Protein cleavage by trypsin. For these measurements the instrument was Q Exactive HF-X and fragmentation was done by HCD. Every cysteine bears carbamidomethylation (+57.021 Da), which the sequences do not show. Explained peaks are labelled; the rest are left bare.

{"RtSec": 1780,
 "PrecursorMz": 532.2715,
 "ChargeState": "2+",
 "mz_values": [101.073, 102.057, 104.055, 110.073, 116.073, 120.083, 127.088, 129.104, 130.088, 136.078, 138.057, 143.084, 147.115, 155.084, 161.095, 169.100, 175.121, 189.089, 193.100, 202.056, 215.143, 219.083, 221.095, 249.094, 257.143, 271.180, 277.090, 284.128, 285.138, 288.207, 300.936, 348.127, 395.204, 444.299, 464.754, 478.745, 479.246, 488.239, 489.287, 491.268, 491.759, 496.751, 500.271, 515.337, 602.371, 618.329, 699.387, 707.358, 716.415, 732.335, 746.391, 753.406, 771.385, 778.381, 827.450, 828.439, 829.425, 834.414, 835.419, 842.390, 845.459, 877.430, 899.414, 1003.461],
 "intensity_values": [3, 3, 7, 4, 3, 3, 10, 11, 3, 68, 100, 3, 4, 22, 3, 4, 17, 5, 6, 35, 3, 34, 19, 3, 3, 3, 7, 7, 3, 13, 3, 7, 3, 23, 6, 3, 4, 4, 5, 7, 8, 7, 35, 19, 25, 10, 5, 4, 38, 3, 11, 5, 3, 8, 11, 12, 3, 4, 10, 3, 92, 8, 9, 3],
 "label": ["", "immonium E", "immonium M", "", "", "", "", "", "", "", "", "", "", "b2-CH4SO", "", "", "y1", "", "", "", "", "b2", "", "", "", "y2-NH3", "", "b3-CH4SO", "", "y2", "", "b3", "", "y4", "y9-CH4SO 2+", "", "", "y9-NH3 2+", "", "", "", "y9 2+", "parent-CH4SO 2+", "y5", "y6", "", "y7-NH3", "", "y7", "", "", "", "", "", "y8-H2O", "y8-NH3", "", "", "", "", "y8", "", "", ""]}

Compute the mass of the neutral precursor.
Result 1062.528 Da; calc: (m/z − 1.00728) × 2.

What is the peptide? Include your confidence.
AM(+15.99)ENSAGVLR
Estimated confidence: very high, 99%
Also possible: -

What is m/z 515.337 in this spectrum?
m/z 515.337 is y5: the last 5 residues (AGVLR), charge 1+.

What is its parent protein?
L-lactate dehydrogenase (ldh, A0A2X0QQL6, Brochothrix thermosphacta), residues 298 to 307.

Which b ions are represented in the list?
b2 and b3.